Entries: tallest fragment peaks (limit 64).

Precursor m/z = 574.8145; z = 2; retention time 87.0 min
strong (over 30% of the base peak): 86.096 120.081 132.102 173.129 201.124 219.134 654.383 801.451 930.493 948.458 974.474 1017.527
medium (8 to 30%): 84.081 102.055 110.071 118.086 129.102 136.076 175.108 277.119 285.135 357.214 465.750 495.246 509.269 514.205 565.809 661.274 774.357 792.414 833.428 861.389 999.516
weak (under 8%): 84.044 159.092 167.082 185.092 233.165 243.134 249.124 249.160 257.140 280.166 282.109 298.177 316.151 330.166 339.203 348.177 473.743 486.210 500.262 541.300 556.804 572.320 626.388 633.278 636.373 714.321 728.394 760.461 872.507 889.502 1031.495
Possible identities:
1. KLDPSIFESL - 0.99
Mods: none | Molecular formula: C53H85N11O17 | Intensity explained: 59% | Backbone bonds with an ion: 6 of 9 | Protein match: RuvB-like 1 (RUVBL1, Q9Y265) | Location: 171-180 | Observed mass: 1147.614 Da | Order not shown by the fragments: K1-D3, P4-S5
Peaks accounted for: 84.04 is immonium E-H2O; 84.08 is immonium K-NH3; 86.10 is immonium L/I; 102.06 is immonium E; 120.08 is immonium F; 132.10 is y(1); 167.08 is int PS-H2O; 185.09 is int PS; 201.12 is y(2)-H2O; 219.13 is y(2); 249.12 is int FE-CO; 277.12 is int FE; 280.17 is int PSI-H2O; 298.18 is int PSI; 330.17 is y(3)-H2O; 339.20 is b(3)-H2O; 348.18 is y(3); 357.21 is b(3); 465.75 is b(8)++; 495.25 is y(4); 500.26 is b(9)-H2O++; 509.27 is b(9)++; 541.30 is b(5); 565.81 is precursor-H2O++; 626.39 is a(6); 636.37 is b(6)-H2O; 654.38 is b(6); 792.41 is y(7); 801.45 is b(7); 930.49 is b(8); 999.52 is b(9)-H2O; 1017.53 is b(9)
Looks chimeric with: SLDNFHFIGV, 2+, precursor 574.79. Ions: 118.09 is y(1); 175.11 is y(2); 316.15 is b(3); 572.32 is y(5); 714.32 is b(6); 833.43 is y(7); 861.39 is b(7); 948.46 is y(8); 974.47 is b(8); 1031.50 is b(9)

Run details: Material from Homo sapiens was analysed. Sample conditions: run type: fraction series; strain: SK-N-MC expressing HLA-A*02:01; material: cells; health: Ewing sarcoma; treatment: interferon gamma; dose: 100 IU/mL; time: 24 h; extract: HLA class I peptides (bb7.2 immunoprecipitation); fraction: 2. Data were acquired on peptides that had not been treated with a protease. The mass spectrometer used was Orbitrap Fusion, with HCD as the fragmentation method.